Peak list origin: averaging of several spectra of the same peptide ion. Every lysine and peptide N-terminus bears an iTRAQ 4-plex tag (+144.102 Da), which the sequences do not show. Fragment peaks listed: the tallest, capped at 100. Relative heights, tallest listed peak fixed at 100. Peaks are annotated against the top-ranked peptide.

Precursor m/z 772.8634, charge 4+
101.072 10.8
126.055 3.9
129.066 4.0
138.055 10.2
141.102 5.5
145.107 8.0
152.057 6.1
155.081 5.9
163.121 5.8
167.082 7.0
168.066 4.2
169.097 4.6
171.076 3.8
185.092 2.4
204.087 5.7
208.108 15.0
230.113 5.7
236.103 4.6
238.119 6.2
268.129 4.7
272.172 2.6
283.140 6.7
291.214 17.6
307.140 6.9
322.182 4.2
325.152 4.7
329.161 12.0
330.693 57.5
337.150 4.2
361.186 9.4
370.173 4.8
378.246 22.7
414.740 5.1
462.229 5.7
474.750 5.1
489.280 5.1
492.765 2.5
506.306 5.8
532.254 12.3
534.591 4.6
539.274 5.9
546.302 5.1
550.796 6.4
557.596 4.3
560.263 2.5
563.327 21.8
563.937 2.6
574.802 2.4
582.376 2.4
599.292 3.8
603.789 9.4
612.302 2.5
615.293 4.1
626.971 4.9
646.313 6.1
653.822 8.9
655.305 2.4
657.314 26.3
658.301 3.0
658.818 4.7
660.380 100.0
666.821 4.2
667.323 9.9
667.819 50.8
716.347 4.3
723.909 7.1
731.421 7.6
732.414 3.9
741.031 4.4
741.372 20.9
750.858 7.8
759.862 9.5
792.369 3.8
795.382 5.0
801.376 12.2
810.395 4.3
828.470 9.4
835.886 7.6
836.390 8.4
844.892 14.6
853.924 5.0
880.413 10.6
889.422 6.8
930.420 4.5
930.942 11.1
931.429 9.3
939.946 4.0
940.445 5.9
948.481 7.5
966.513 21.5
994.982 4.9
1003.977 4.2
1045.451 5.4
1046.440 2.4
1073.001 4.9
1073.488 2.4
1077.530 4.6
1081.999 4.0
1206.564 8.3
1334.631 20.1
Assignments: 291.21: y1, 378.25: y2, 506.31: y3, 563.33: y4, 660.38: y5, 330.69: y5++, 731.42: y6, 828.47: y7, 414.74: y7++, 361.19: b2, 948.48: b6, 474.75: b6++, 1077.53: b7, 539.27: b7++, 1206.56: b8, 603.79: b8++, 1334.63: b9, 667.82: b9++, 716.35: b10++, 759.86: b11++, 810.40: b12++, 889.42: b14++, 939.95: b15++, 1003.98: b16++, 489.28: y3-NH3, 546.30: y4-NH3, 322.18: y5-NH3++, 492.77: y9-H3PO4++, 658.82: b9-H2O++, 750.86: b11-H2O++, 801.38: b12-H2O++, 844.89: b13-H2O++, 880.41: b14-H2O++, 930.94: b15-H2O++, 994.98: b16-H2O++, 1082.00: b18-H3PO4++, 141.10: int. PA-CO, 155.08: int. PG, 167.08: int. PS-H2O, 169.10: int. PA, 185.09: int. PS, 230.11: int. TQ, 283.14: int. PGQ, 370.17: int. PGQS, 101.07: immonium Q, 145.11: tag ion, 732.41: y6 13C, 931.43: b15-H2O++ 13C, 940.45: b15++ 13C
Candidates:
* TDGKEEEEQPSTSATQSS[+79.9663]PAPGQSK (uncertain, 40%)
* TDGKEEEEQPS[+79.9663]TSATQSSPAPGQSK (outside chance, 20%)
* TDGKEEEEQPSTS[+79.9663]ATQSSPAPGQSK (outside chance, 15%)
* TDGKEEEEQPST[+79.9663]SATQSSPAPGQSK (outside chance, 10%)
From protein: Histone acetyltransferase p300 (Ep300, B2RWS6) | Residues: 1020-1044 | Taxon: Mus musculus

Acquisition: The sample was obtained from Mus musculus. Fragmentation used: HCD.